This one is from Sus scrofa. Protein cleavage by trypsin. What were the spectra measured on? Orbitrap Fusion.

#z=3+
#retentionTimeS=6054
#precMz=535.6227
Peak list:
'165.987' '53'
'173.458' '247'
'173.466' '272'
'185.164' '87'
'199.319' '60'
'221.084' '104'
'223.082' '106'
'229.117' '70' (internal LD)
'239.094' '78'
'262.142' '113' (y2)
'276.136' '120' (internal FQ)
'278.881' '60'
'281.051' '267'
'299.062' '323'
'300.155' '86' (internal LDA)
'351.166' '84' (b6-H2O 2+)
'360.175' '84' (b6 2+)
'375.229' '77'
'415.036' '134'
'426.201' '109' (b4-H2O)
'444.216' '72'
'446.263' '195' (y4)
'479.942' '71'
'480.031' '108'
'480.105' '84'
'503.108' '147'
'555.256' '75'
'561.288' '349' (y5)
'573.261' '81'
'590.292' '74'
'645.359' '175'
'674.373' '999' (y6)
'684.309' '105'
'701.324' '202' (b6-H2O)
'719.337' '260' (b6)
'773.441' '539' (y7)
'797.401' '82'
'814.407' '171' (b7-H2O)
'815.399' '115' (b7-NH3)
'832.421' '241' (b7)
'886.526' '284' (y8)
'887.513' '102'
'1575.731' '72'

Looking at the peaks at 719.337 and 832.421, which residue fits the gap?
The spacing of 113.084 matches leucine or isoleucine (L/I), whose residue mass is 113.084.

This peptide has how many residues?
The peptide is 14 residues long.

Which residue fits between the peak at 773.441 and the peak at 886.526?
Peak-to-peak difference 113.085; matches leucine or isoleucine (L/I), residue mass 113.084.

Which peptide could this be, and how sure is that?
#1 EKGEFQLVLDALDK: very high, 99%